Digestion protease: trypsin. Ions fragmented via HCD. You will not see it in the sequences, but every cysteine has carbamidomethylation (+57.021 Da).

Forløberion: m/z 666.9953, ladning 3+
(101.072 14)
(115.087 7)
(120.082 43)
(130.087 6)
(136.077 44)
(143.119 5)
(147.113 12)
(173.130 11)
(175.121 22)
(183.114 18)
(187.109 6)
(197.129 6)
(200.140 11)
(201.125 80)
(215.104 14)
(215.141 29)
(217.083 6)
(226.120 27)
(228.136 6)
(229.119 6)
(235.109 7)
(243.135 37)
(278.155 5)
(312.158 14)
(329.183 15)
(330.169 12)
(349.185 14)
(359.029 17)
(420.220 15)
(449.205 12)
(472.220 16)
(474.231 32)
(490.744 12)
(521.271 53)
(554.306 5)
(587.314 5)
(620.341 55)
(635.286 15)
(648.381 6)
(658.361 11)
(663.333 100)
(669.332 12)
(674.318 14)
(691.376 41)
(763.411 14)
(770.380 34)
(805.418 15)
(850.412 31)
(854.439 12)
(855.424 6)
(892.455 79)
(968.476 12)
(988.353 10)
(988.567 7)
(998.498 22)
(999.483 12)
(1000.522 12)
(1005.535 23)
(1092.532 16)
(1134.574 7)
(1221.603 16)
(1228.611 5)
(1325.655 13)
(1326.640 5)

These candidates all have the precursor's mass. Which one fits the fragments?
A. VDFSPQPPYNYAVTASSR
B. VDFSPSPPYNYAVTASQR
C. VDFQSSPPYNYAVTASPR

VDFSPQPPYNYAVTASSR (A). Tally of matched b and y ions: 14 for A, 3 for B and 2 for C.

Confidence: 99%
Annotated peaks:
* 663.33 = y12++
* 201.13 = VT internal
* 620.34 = y6+
* 521.27 = y5+
* 136.08 = Y immonium
* 120.08 = F immonium
* 691.38 = y7+
* 850.41 = b8-H2O+
* 226.12 = PQ internal
* 175.12 = y1+
* 183.11 = VT-H2O internal
* 472.22 = PPYN internal
* 420.22 = y4+
* 635.29 = PPYNY internal
* 674.32 = b6+
* 215.10 = b2+
* 349.19 = y3+
* 101.07 = Q immonium
* 1325.66 = y12+
* 854.44 = y8+
* 449.21 = b4+
* 968.48 = y9+
* 173.13 = VT-CO internal
* 235.11 = FS internal
* 187.11 = a2+
* 1228.61 = y11+